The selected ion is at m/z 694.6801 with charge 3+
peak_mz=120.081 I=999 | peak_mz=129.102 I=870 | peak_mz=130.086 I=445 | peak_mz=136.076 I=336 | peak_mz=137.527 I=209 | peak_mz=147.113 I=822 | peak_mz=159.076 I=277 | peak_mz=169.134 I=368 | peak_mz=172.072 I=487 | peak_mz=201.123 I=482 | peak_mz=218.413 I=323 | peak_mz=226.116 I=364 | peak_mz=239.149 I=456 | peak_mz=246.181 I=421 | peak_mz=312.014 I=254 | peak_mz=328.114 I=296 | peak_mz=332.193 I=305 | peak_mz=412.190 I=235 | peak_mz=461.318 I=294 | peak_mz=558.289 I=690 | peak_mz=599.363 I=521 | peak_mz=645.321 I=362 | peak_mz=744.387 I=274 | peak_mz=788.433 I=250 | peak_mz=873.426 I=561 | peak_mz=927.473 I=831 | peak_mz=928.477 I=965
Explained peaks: 129.102 y1-H2O, 130.086 y1-NH3, 147.113 y1, 172.072 b2, 201.123 y2-NH3, 332.193 y3, 558.289 y5, 645.321 y6, 744.387 y7, 873.426 y8
Best match: GNVGNPWGSNIIEVSPENAK
Probability correct: 0.90
Not ruled out: none in contention
PTMs: none
Molecular formula: C90H140N26O31
Precursor neutral mass: 2081.018 Da
Residues whose order the peaks leave open: G1-N2, V3-I12, P16-E17, N18-A19

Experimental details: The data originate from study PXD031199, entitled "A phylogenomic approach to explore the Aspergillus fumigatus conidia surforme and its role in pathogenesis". Recorded for this sample: material: conidial surface peptides (trypsin shaving); medium: potato dextrose agar. Cleavage enzyme: trypsin. Note that the instrument was Q Exactive HF.